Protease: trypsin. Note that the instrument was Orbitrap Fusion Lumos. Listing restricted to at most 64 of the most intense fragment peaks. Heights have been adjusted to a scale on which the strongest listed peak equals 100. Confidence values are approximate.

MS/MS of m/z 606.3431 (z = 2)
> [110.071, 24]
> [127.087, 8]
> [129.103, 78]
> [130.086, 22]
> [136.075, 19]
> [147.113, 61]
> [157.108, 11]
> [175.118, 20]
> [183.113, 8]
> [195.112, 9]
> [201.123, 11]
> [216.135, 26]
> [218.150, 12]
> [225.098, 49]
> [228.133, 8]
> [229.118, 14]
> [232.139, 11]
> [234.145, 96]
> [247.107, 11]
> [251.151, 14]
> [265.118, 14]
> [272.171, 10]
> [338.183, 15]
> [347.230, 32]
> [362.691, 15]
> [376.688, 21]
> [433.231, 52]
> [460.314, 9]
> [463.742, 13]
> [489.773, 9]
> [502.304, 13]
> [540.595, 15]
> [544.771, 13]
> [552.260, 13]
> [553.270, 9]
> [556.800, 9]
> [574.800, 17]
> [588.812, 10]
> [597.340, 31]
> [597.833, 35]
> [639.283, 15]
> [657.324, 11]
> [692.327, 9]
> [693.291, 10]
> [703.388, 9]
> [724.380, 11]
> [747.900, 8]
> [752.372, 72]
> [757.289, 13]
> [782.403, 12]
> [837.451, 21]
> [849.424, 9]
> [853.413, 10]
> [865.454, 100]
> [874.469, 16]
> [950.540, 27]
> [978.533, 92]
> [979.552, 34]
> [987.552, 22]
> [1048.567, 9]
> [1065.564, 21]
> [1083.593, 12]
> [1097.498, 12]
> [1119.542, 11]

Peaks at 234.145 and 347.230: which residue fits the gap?
The match is leucine or isoleucine (L/I): gap 113.085, residue mass 113.084.

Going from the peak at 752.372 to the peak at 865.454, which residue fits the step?
The gap comes to 113.082. The residue that fits is leucine or isoleucine (L/I), residue mass 113.084.

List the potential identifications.
RHEESILLSK [confident]

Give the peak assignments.
147.113 y1, 234.145 y2, 347.230 y3, 460.314 y4, 552.260 b4, 639.283 b5, 752.372 b6, 376.688 b6++, 865.454 b7, 433.231 b7++, 978.533 b8, 489.773 b8++, 1065.564 b9, 129.103 y1-H2O, 130.086 y1-NH3, 216.135 y2-H2O, 724.380 a6, 950.540 a8, 597.340 p-H2O++, 597.833 p-NH3++, 183.113 internal SI-H2O, 201.123 internal SI, 110.071 imm. H

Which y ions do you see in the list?
y1, y2, y3 and y4.

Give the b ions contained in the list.
b4, b5, b6, b7, b8 and b9.

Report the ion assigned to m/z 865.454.
For m/z 865.454, the assignment is b7: the first 7 residues (RHEESIL), charge 1+.